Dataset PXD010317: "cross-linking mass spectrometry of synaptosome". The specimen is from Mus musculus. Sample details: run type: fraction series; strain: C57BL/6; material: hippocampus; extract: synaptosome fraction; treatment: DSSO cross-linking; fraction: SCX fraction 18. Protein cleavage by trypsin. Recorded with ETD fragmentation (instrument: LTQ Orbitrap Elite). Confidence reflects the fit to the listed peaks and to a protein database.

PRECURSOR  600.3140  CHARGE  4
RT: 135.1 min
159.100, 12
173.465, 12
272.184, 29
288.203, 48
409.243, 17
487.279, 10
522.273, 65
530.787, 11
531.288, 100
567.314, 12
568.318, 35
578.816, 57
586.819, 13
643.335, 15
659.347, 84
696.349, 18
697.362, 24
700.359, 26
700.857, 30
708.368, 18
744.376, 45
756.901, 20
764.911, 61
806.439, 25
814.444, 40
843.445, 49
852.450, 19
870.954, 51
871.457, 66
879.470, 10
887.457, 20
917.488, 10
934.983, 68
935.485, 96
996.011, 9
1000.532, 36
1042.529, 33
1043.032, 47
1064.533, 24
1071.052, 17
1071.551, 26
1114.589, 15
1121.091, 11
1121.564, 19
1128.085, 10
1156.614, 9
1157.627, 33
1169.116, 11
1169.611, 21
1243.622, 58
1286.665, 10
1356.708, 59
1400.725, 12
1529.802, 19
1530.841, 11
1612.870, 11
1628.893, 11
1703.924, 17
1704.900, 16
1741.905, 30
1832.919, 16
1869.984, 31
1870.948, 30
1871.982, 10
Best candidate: EIDRQEVINELFVTEASHLR, probability 0.99
Mods: none
Cleavages seen: 13 of 19
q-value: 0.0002
Protein: Rho guanine nucleotide exchange factor 11 (Arhgef11, Q68FM7)
Species: Mus musculus
Neutral mass: 2397.227 Da
Peak assignments: 531.288 is c4, 935.485 is z16(2+)+i, 659.347 is c5, 934.983 is z16(2+), 871.457 is z15(2+)+i, 522.273 is z9(2+), 1356.708 is c11, 1243.622 is c10, 578.816 is z10(2+), 870.954 is z15(2+), 288.203 is y2, 1000.532 is c8, 568.318 is z5+H, 1157.627 is z10+H, 1741.905 is z15+H, 700.857 is z12(2+)+i, 272.184 is z2, 700.359 is z12(2+), 806.439 is z14(2+), 697.362 is z6+H, 1064.533 is c18(2+), 756.901 is z13(2+), 887.457 is c7, 852.450 is c14(2+), 696.349 is z6, 409.243 is z3, 1832.919 is c15, 1114.589 is c9, 643.335 is z11(2+), 159.100 is z1, 567.314 is z5, 1400.725 is z12+H, 1121.091 is c19(2+), 1612.870 is z14+H, 1286.665 is z11+H, 1156.614 is z10, 996.011 is c17(2+)